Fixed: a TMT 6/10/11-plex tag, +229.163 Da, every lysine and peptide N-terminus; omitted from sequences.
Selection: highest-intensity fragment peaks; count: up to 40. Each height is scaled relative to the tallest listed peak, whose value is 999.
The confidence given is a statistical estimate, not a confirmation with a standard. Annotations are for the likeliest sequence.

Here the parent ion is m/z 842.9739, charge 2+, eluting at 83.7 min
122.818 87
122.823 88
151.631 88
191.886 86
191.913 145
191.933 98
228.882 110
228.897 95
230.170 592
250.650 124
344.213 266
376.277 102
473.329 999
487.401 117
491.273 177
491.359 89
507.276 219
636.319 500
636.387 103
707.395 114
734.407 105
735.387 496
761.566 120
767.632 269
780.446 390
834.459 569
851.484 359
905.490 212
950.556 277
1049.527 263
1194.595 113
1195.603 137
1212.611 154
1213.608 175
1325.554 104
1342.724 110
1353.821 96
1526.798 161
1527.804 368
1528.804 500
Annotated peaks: 230.170 -> whole tag | 344.213 -> b1+ | 376.277 -> y1+ | 473.329 -> y2+ | 507.276 -> b2+ | 636.319 -> b3+ | 636.387 -> y3+ | 707.395 -> a4+ | 735.387 -> b4+ | 780.446 -> y5+ | 834.459 -> b5+ | 851.484 -> y6+ | 905.490 -> b6+ | 950.556 -> y7+ | 1194.595 -> b9-H2O+ | 1195.603 -> b9-H2O+ isotope | 1212.611 -> b9+ | 1213.608 -> b9+ isotope
Assignment: NYEVVAGSYPK
Conf.: 0.99
Also possible: none in contention
Modifications: only the fixed ones; Precursor mass error: +5.6 ppm; Matched intensity: 63%; Order not fixed by the main ion series: G7-S8

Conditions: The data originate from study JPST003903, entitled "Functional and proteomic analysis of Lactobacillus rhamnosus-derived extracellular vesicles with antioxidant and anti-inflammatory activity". Species sampled: Lacticaseibacillus rhamnosus. Sample details: strain: BS-Pro-8 (KCTC 15876BP); material: bacterial vesicles (extracellular vesicles and cell-derived vesicles, pooled); method: TMT 6-plex, nano-LC C18, Orbitrap Exploris 480; tmt channels: extracellular vesicles and cell-derived vesicles. The enzyme used for digestion was trypsin. Ion dissociation was performed by HCD.